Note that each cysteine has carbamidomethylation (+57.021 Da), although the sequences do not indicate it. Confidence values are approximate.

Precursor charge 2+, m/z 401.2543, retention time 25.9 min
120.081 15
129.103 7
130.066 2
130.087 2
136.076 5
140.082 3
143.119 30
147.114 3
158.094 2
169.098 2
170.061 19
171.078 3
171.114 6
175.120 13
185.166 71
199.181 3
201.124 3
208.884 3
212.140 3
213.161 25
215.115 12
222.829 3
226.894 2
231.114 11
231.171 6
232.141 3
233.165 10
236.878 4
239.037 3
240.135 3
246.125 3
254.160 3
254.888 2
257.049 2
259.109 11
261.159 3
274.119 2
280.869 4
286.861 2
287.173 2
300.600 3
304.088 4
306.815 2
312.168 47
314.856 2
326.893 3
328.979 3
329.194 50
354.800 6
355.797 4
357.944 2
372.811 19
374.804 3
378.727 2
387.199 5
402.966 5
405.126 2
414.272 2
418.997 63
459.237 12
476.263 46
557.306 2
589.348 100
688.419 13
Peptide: LVLPFGR (0.90); LVLFPGR (0.05)
The order of two neighbouring residues is in doubt.
Mods: none; Molecular formula: C39H64N10O8; Backbone bonds with an ion: 5 of 6; Observed mass: 800.494 Da; Order not fixed by the main ion series: P4-F5
Fragment assignments for the first candidate:
120.081 15 imm F
129.103 7 ?
130.066 2 ?
130.087 2 ?
136.076 5 ?
140.082 3 ?
143.119 30 ?
147.114 3 ?
158.094 2 y1-NH3
169.098 2 ?
170.061 19 ?
171.078 3 ?
171.114 6 ?
175.120 13 y1
185.166 71 a2
199.181 3 ?
201.124 3 ?
208.884 3 ?
212.140 3 ?
213.161 25 b2
215.115 12 y2-NH3
222.829 3 ?
226.894 2 ?
231.114 11 ?
231.171 6 ?
232.141 3 y2
233.165 10 ?
236.878 4 ?
239.037 3 ?
240.135 3 ?
246.125 3 ?
254.160 3 ?
254.888 2 ?
257.049 2 ?
259.109 11 ?
261.159 3 ?
274.119 2 ?
280.869 4 ?
286.861 2 ?
287.173 2 ?
300.600 3 ?
304.088 4 ?
306.815 2 ?
312.168 47 ?
314.856 2 ?
326.893 3 ?
328.979 3 ?
329.194 50 ?
354.800 6 ?
355.797 4 ?
357.944 2 ?
372.811 19 ?
374.804 3 ?
378.727 2 ?
387.199 5 ?
402.966 5 ?
405.126 2 ?
414.272 2 ?
418.997 63 ?
459.237 12 y4-NH3
476.263 46 y4
557.306 2 ?
589.348 100 y5
688.419 13 y6

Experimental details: Proteins were subjected to digestion with trypsin. Mass spectrometer: Orbitrap Fusion Lumos. Fragmentation method: HCD.